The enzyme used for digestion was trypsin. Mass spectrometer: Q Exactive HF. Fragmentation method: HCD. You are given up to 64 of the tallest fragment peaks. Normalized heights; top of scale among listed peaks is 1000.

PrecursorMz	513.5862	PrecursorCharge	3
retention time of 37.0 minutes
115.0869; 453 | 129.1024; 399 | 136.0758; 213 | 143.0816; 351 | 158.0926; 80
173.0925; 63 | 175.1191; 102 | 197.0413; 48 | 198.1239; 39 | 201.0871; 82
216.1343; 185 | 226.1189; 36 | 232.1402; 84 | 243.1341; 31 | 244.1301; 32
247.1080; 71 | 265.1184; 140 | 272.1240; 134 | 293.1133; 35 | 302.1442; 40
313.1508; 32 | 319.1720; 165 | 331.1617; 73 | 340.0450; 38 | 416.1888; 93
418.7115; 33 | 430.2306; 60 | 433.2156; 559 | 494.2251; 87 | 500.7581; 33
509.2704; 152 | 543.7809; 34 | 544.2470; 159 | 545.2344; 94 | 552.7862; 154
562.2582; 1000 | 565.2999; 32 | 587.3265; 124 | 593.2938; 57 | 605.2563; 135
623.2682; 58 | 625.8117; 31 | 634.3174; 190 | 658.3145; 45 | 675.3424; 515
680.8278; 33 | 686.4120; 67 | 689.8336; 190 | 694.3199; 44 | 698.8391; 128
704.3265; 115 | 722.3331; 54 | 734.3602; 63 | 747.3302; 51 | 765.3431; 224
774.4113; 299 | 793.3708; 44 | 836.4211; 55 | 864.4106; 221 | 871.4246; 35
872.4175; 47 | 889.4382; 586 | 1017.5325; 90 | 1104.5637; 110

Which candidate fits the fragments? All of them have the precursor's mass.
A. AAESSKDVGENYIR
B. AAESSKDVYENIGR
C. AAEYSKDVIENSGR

C

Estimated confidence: very strong
Identified fragments: y5 (562.2582) | y8 (889.4382) | y4 (433.2156) | y6 (675.3424) | a2 (115.0869) | b2 (143.0816) | y7 (774.4113) | b7 (765.3431) | b8 (864.4106) | imm Y (136.0758) | y11(2+) (634.3174) | y12-H2O(2+) (689.8336) | internal SK (216.1343) | y3 (319.1720) | y5-H2O (544.2470) | y10(2+) (552.7862) | y9(2+) (509.2704) | internal EY-CO (265.1184) | b3 (272.1240) | y12(2+) (698.8391) | y10 (1104.5637) | y1 (175.1191) | y5-NH3 (545.2344) | y4-NH3 (416.1888) | y9 (1017.5325) | internal YSKD (494.2251) | y2 (232.1402) | internal AE (201.0871) | y1-NH3 (158.0926) | internal SKD (331.1617) | y13(2+) (734.3602) | internal AE-CO (173.0925) | internal SKDV (430.2306) | a8 (836.4211) | b7-H2O (747.3302) | y8-NH3 (872.4175) | y6-NH3 (658.3145) | y3-NH3 (302.1442) | internal SK-H2O (198.1239) | internal EY (293.1133) | y8-H2O (871.4246) | y10-H2O(2+) (543.7809) | y9-NH3(2+) (500.7581) | internal SKD-H2O (313.1508) | a3 (244.1301) | internal IE (243.1341)